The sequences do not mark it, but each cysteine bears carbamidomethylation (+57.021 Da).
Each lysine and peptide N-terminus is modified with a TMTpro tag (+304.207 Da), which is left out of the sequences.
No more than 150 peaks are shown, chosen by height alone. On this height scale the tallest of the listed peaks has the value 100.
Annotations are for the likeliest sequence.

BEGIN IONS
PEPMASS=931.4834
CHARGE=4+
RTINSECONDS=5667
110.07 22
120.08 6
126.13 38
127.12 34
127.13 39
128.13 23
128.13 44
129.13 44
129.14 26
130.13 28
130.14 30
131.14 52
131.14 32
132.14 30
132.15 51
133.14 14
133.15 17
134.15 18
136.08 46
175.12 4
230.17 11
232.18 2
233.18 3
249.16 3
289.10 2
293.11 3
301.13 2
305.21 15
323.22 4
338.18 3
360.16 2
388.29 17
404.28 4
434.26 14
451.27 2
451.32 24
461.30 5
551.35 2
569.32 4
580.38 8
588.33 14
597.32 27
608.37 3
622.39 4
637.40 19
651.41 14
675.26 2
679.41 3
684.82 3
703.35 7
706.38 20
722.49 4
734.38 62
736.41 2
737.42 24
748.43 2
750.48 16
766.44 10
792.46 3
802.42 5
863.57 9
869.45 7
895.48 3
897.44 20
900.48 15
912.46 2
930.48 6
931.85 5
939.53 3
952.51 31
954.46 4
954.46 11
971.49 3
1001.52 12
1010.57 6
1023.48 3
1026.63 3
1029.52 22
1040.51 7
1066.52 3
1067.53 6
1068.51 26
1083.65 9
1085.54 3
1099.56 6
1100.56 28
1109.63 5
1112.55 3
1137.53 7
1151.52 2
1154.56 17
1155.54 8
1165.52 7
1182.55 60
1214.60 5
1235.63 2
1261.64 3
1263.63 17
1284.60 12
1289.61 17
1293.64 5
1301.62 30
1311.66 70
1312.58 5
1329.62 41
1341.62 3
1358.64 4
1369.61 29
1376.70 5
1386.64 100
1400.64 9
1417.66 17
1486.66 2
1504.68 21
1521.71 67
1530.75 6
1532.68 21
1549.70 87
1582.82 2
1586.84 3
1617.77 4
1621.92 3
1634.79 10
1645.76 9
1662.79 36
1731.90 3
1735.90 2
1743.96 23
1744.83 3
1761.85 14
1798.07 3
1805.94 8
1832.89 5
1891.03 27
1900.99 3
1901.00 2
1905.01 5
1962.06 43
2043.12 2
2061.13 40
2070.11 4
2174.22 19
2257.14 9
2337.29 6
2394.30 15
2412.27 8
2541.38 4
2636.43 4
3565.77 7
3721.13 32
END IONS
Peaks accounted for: 451.32 -> y1 | 637.40 -> y2 | 766.44 -> y3 | 895.48 -> y4 | 952.51 -> y5 | 1067.53 -> y6 | 1214.60 -> y7 | 1311.66 -> y8 | 1743.96 -> y9 | 1891.03 -> y10 | 1962.06 -> y11 | 2061.13 -> y12 | 2174.22 -> y13 | 2337.29 -> y14 | 2394.30 -> y15 | 2541.38 -> y16 | 434.26 -> b1 | 597.32 -> b2 | 734.38 -> b3 | 897.44 -> b4 | 954.46 -> b5 | 1068.51 -> b6 | 1182.55 -> b7 | 1329.62 -> b8 | 1386.64 -> b9 | 1549.70 -> b10 | 1662.79 -> b11 | 1761.85 -> b12 | 1832.89 -> b13 | 2412.27 -> b15 | 748.43 -> y3-H2O | 1293.64 -> y8-H2O | 2043.12 -> y12-H2O | 1165.52 -> b7-NH3 | 1312.58 -> b8-NH3 | 1369.61 -> b9-NH3 | 684.82 -> b9-H2O²⁺ | 1532.68 -> b10-NH3 | 1645.76 -> b11-NH3 | 1744.83 -> b12-NH3 | 569.32 -> a2 | 706.38 -> a3 | 869.45 -> a4 | 1040.51 -> a6 | 1154.56 -> a7 | 1301.62 -> a8 | 1358.64 -> a9 | 1521.71 -> a10 | 1634.79 -> a11 | 301.13 -> internal YH | 360.16 -> internal PFD | 580.38 -> internal FK | 651.41 -> internal AFK | 675.26 -> internal PFDGEE | 750.48 -> internal VAFK | 792.46 -> internal KPFD | 110.07 -> immonium H | 120.08 -> immonium F | 136.08 -> immonium Y | 305.21 -> whole tag | 126.13 -> reporter ion | 127.12 -> reporter ion | 127.13 -> reporter ion | 128.13 -> reporter ion | 128.13 -> reporter ion | 129.13 -> reporter ion | 129.14 -> reporter ion | 130.13 -> reporter ion | 130.14 -> reporter ion | 131.14 -> reporter ion | 131.14 -> reporter ion | 132.14 -> reporter ion | 132.15 -> reporter ion | 133.14 -> reporter ion | 133.15 -> reporter ion | 134.15 -> reporter ion
Proposed peptide: EYHYGNNFGYIVAFKPFDGEEWK, probability 0.99
Molecular formula: C159[13C]21H251N33[15N]6O46 | Error: +0.5 ppm | Explained intensity: 78% | Bonds covered: 22 of 22 | From protein: Contactin-1 (Cntn1, Q63198) | Stretches of unproven order: none

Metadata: Sample organism: Rattus norvegicus. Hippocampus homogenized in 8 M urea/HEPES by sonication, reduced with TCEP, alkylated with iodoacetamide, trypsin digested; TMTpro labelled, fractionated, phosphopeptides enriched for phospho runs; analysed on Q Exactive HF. Experimental condition: material: hippocampus; time: young adult (8 weeks old at start); tmt mix: ethanol gavage and water gavage rats; fraction: 9. Proteolysis was carried out with trypsin. The spectra were recorded on Q Exactive HF.